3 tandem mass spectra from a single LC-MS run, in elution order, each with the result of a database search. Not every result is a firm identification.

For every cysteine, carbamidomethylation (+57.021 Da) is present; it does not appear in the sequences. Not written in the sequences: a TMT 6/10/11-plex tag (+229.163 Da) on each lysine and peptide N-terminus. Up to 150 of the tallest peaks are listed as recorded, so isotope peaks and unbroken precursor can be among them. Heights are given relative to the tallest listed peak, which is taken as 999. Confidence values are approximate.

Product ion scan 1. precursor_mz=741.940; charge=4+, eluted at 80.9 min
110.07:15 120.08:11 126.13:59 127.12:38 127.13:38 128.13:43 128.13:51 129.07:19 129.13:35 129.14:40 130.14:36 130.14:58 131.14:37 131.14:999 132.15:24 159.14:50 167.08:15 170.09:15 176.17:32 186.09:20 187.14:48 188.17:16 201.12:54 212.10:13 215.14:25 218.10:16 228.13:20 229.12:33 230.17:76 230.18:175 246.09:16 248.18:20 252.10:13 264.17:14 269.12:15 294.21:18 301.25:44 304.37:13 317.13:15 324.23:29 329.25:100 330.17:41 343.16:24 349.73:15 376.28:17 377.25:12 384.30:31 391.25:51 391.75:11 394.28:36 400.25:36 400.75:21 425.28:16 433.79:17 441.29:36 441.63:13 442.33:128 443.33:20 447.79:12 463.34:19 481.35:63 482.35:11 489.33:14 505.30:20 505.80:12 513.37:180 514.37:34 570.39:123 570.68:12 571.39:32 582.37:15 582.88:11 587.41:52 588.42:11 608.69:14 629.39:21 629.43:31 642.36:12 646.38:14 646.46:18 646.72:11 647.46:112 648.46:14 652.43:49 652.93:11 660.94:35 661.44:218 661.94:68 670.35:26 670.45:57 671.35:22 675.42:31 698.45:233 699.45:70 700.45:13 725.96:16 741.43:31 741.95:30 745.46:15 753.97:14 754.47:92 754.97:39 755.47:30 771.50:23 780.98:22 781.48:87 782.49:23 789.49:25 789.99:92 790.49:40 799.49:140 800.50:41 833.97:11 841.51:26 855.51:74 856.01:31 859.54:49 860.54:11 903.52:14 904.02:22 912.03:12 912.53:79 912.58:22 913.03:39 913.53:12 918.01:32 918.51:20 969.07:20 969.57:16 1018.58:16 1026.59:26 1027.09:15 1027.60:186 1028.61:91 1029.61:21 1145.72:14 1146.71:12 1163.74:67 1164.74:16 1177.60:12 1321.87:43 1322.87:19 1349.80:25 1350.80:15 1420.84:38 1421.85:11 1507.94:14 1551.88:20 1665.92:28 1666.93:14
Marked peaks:
y1 +K: 376.28
b1 +V: 329.25
b2 +L: 442.33
b3 +Q: 570.39
b4 +Q: 698.45
b5 +T: 799.49
y3-H2O: 700.45
b5-H2O: 781.48
b6-H2O: 912.53
a1: 301.25
a4: 670.45
a5: 771.50
immonium F: 120.08
intact tag: 230.17
reporter ion: 126.13
reporter ion: 127.12
reporter ion: 127.13
reporter ion: 128.13
reporter ion: 128.13
reporter ion: 129.13
reporter ion: 129.14
reporter ion: 130.14
reporter ion: 130.14
reporter ion: 131.14
reporter ion: 131.14
reporter ion iso1: 132.15
b2 iso1: 443.33
b3 iso1: 571.39
b4 iso1: 699.45
b5-H2O iso1: 782.49
b5 iso1: 800.50
b6-H2O iso1: 913.53
Candidate peptides:
1) VLQQTMTKQ[Deamidated]QVFLLERWK (0.25)
2) VLQQTMTKQQ[Deamidated]VFLLERWK (0.20)
3) VLQQTMTKQQVFLLERWK at M+1 (0.05)
4) something else (0.50)
The 1 Da shift has two readings: isotope or deamidation.

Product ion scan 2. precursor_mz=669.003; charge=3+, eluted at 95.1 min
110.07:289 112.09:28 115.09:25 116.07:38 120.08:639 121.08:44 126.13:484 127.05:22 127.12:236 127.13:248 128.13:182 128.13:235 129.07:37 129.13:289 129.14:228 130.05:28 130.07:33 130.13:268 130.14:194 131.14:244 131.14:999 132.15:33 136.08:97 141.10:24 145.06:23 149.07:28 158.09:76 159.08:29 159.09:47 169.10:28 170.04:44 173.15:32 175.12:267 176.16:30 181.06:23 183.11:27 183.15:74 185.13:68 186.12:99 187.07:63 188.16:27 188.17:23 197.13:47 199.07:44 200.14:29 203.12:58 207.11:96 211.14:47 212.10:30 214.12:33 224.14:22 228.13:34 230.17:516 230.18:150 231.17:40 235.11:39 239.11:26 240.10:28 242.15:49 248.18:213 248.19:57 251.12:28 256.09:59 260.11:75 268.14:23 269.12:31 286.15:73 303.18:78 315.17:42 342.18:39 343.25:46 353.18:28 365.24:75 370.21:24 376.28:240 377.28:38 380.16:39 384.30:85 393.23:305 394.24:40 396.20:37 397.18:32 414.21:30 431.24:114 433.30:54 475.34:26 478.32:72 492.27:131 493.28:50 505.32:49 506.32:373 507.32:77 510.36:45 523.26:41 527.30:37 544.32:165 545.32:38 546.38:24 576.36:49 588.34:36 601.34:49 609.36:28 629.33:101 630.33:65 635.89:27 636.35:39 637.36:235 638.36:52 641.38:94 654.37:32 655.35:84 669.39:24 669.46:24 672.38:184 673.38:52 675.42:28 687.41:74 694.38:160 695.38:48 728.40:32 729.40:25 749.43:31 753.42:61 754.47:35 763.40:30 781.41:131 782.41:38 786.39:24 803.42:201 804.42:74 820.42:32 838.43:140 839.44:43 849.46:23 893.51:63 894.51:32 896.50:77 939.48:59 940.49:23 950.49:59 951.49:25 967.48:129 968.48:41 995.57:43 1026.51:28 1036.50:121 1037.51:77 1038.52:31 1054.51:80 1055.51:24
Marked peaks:
y1 +R: 175.12
y2 +Q: 303.18
y3 +Q: 431.24
y4 +L: 544.32
y5 +Q: 672.38
y6 +M: 803.42
y7 +F: 950.49
b1 +Y: 393.23
b2 +I: 506.32
b3 +M: 637.36
b4 +G: 694.38
b5 +S: 781.41
b6 +G: 838.43
b7 +E: 967.48
b8 +S: 1054.51
y1-NH3: 158.09
y2-NH3: 286.15
y3-NH3: 414.21
y4-NH3: 527.30
y5-NH3: 655.35
y6-NH3: 786.39
b5-H2O: 763.40
b6-H2O: 820.42
b8-H2O: 1036.50
a1: 365.24
a2: 478.32
a3: 609.36
a5: 753.42
a7: 939.48
a8: 1026.51
internal GS-H2O: 127.05
internal GS: 145.06
internal GE-CO: 159.08
internal GE: 187.07
internal SF-CO: 207.11
internal SF: 235.11
internal QL: 242.15
internal MQ: 260.11
internal QLQ: 370.21
immonium R-NH3: 112.09
immonium F: 120.08
immonium Y: 136.08
intact tag: 230.17
reporter ion: 126.13
reporter ion: 127.12
reporter ion: 127.13
reporter ion: 128.13
reporter ion: 128.13
reporter ion: 129.13
reporter ion: 129.14
reporter ion: 130.13
reporter ion: 130.14
reporter ion: 131.14
reporter ion: 131.14
immonium F iso1: 121.08
reporter ion iso1: 132.15
intact tag iso1: 231.17
b1 iso1: 394.24
b2 iso1: 507.32
y4 iso1: 545.32
b3 iso1: 638.36
y5 iso1: 673.38
b4 iso1: 695.38
b5 iso1: 782.41
y6 iso1: 804.42
b6 iso1: 839.44
a7 iso1: 940.49
y7 iso1: 951.49
b7 iso1: 968.48
b8 iso1: 1055.51
Candidate peptides:
1) YIMGSGESFMQLQQR at M+1 (0.99)
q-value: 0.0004 | Order not shown by the fragments: none

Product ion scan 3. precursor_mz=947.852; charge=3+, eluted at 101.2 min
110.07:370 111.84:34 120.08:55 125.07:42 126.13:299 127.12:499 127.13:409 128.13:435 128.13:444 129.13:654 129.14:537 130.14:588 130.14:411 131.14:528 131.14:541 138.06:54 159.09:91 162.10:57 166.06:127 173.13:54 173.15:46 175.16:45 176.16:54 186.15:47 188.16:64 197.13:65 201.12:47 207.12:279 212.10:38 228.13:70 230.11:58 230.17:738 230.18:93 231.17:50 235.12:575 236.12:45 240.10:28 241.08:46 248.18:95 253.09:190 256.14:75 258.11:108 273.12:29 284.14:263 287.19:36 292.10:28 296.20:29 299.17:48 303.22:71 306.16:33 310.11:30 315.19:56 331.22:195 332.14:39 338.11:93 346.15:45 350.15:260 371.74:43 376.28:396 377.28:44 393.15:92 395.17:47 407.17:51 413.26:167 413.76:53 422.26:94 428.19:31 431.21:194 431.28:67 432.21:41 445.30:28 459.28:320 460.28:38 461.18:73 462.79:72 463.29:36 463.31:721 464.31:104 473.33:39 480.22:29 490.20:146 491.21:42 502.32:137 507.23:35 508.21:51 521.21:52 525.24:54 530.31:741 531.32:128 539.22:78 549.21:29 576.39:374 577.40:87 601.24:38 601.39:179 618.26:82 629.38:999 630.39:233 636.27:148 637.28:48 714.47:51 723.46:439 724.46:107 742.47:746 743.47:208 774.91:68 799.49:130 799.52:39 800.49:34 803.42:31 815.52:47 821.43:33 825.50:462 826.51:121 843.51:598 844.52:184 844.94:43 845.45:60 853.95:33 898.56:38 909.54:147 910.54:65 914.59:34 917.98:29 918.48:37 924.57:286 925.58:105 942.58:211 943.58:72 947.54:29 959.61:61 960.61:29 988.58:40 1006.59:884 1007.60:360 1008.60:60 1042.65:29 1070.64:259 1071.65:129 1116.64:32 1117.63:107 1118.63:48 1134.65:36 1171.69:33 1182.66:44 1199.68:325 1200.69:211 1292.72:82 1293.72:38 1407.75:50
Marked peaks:
y1 +K: 376.28
y2 +S: 463.31
y3 +I: 576.39
y4 +F: 723.46
y5 +W: 909.54
y6 +P: 1006.59
y7 +Q: 1134.65
y9 +GT: 1292.72
y10 +D: 1407.75
y12++ +PH: 821.43
b1 +T: 331.22
b2 +Q: 459.28
b3 +A: 530.31
b4 +V: 629.38
b5 +L: 742.47
b6 +T: 843.51
b7 +V: 942.58
b8 +Q: 1070.64
b9 +E: 1199.68
b12++ +PHD: 774.91
b13++ +G: 803.42
b14++ +T: 853.95
b15++ +Q: 917.98
y2-H2O: 445.30
y6-H2O: 988.58
y7-H2O: 1116.64
y7-NH3: 1117.63
b6-H2O: 825.50
b7-H2O: 924.57
b9-NH3: 1182.66
b14-H2O++: 844.94
a1: 303.22
a2: 431.28
a3: 502.32
a4: 601.39
a5: 714.47
a6: 815.52
a7: 914.59
a8: 1042.65
a9: 1171.69
internal TV-CO: 173.13
internal TV: 201.12
internal PH-CO: 207.12
internal TQ-H2O: 212.10
internal VQ: 228.13
internal TQ: 230.11
internal PH: 235.12
internal QE-H2O: 240.10
internal HD: 253.09
internal PW-CO: 256.14
internal QE: 258.11
internal PW: 284.14
internal QAV: 299.17
internal HDG: 310.11
internal PHD: 350.15
internal PHDG: 407.17
internal PWF: 431.21
internal PHDGT: 508.21
internal PHDGTQ: 636.27
immonium H: 110.07
immonium F: 120.08
immonium W: 159.09
intact tag: 230.17
reporter ion: 126.13
reporter ion: 127.12
reporter ion: 127.13
reporter ion: 128.13
reporter ion: 128.13
reporter ion: 129.13
reporter ion: 129.14
reporter ion: 130.14
reporter ion: 130.14
reporter ion: 131.14
reporter ion: 131.14
intact tag iso1: 231.17
internal PH iso1: 236.12
y1 iso1: 377.28
internal PWF iso1: 432.21
b2 iso1: 460.28
y2 iso1: 464.31
b3 iso1: 531.32
y3 iso1: 577.40
b4 iso1: 630.39
internal PHDGTQ iso1: 637.28
y4 iso1: 724.46
b5 iso1: 743.47
b6-H2O iso1: 826.51
b6 iso1: 844.52
b14-H2O++ iso1: 845.45
y5 iso1: 910.54
b15++ iso1: 918.48
b7-H2O iso1: 925.58
b7 iso1: 943.58
y6 iso1: 1007.60
y6 iso2: 1008.60
b8 iso1: 1071.65
y7-NH3 iso1: 1118.63
b9 iso1: 1200.69
y9 iso1: 1293.72
Candidate peptides:
1) TQAVLTVQEPHDGTQPWFISK at M+1 (0.90)
Order not shown by the fragments: P10-H11

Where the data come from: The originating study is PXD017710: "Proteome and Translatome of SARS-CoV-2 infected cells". Sampled organism(s): Homo sapiens. Experimental condition: run type: fraction series; material: cells; fraction: 6. The protease used was trypsin. Fragmentation by HCD; spectra measured on Q Exactive HF.